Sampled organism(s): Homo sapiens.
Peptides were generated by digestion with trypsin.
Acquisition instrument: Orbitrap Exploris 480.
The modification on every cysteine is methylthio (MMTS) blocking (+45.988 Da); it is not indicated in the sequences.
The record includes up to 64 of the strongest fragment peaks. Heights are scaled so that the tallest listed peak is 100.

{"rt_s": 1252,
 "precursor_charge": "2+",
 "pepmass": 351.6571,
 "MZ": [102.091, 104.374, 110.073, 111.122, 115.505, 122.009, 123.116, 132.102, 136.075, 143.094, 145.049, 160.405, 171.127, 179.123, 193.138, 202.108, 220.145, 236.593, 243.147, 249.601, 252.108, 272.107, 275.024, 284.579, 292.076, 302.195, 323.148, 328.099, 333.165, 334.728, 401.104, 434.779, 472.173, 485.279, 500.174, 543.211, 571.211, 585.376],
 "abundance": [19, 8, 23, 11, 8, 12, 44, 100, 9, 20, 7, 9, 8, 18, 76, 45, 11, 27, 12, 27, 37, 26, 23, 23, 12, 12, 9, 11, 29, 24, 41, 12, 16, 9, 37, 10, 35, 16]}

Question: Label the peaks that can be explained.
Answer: y1 132.102, b4 401.104, b5 500.174, b3 252.108, b6 571.211, H immonium 110.073, y6^2 323.148

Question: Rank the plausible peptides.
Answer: GGHCVAL
Confidence: probable